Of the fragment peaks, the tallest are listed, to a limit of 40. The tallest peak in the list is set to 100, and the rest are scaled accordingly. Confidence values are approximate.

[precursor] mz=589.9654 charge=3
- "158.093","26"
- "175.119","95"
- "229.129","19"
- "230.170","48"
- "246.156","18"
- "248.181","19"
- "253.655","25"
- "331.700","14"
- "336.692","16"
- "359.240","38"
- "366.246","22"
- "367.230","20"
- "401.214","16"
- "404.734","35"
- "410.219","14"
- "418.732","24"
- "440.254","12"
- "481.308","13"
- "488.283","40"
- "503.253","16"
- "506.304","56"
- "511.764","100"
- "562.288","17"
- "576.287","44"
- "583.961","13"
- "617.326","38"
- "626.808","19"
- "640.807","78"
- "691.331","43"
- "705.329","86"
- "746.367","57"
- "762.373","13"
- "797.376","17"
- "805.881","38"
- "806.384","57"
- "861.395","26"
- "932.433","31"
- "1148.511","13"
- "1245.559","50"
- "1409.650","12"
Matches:
* [TMT6plex]-HRPSEADEEELAR 99%
Modified residues: a TMT 6/10/11-plex tag on the N-terminus | Mass error: -0.4 ppm | Intensity explained: 74% | Bonds covered: 11 of 12 | Taxon: Homo sapiens | Precursor neutral mass: 1766.874 Da | Residues the ladder does not order: S4-E5
Interpreted peaks: 158.093 [y1-17], 175.119 [y1], 229.129 [y2-17], 230.170 [cleaved tag], 246.156 [y2], 253.655 [b2-17^2+], 359.240 [y3], 367.230 [b1], 410.219 [b5-17^2+], 418.732 [b5^2+], 488.283 [y4], 503.253 [b7-17^2+], 506.304 [b2-17], 511.764 [b7^2+], 576.287 [b8^2+], 583.961 [prec-18^3+], 617.326 [y5], 640.807 [b9^2+], 705.329 [b10^2+], 746.367 [y6], 861.395 [y7], 932.433 [y8], 1148.511 [y10], 1245.559 [y11], 1409.650 [b10]

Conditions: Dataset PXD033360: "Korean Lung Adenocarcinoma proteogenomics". Sample from Homo sapiens. Sample details: material: lung tissue; clinical group: never-smoker lung adenocarcinoma without EGFR or ALK alteration; extract: tryptic peptides, high-pH reversed-phase fraction, global proteome; fraction: 20. Proteolysis: trypsin. Fragmentation: HCD; instrument: Q Exactive.